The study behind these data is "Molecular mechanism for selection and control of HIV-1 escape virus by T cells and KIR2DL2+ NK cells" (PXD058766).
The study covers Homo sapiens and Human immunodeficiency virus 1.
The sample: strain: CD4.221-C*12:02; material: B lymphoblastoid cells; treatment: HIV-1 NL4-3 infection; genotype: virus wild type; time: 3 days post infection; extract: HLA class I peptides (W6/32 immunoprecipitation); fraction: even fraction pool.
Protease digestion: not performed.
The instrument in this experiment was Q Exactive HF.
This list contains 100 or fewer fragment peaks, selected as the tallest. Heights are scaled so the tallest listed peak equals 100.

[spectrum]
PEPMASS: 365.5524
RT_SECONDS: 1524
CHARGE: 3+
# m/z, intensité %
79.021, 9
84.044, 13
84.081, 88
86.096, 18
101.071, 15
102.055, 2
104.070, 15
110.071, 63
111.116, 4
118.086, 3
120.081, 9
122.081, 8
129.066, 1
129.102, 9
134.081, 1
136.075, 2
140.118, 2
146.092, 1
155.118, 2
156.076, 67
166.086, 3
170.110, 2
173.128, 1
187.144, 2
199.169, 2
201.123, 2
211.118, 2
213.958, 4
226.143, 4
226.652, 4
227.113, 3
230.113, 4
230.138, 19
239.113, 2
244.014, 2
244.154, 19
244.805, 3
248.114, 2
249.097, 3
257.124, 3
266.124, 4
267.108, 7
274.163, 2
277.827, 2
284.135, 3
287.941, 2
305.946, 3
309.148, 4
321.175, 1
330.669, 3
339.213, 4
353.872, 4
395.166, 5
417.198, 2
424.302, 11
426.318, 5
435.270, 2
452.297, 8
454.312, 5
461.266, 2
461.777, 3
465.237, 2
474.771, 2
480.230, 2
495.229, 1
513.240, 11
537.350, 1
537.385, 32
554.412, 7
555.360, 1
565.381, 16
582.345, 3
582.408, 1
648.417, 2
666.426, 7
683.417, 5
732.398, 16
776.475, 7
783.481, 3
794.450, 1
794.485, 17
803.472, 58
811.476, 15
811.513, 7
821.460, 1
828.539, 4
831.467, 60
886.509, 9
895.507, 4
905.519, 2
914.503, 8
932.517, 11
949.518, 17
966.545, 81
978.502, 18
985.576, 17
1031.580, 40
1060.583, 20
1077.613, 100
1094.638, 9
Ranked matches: {"KARLITQQH": "very high"}
Chemical formula: C47H83N17O13
Calculated mass: 1093.6356 Da
Precursor mass error: -0.2 ppm
From protein: GRIP and coiled-coil domain-containing protein 1 (GCC1, Q96CN9)
Location: 226-234
Organism: Homo sapiens
Residues whose order the peaks leave open: R3-I5, T6-Q7
Assigned peaks: 84.04 is imm Q-NH3, 84.08 is imm K-NH3, 86.10 is imm L/I, 101.07 is imm Q, 110.07 is imm H, 156.08 is y1, 170.11 is b3-NH3 2+, 226.65 is b4-NH3 2+, 257.12 is y4 2+, 266.12 is y2-H2O, 267.11 is y2-NH3, 284.14 is y2, 339.21 is b3-NH3, 395.17 is y3-NH3, 452.30 is b4-NH3, 454.31 is internal ARLI, 461.78 is b8-NH3 2+, 474.77 is y8-H2O 2+, 495.23 is y4-H2O, 513.24 is y4, 554.41 is a5, 565.38 is b5-NH3, 582.41 is b5, 666.43 is b6-NH3, 794.49 is b7-NH3, 811.51 is b7, 895.51 is y7, 949.52 is y8-NH3, 966.55 is y8, 1094.64 is precursor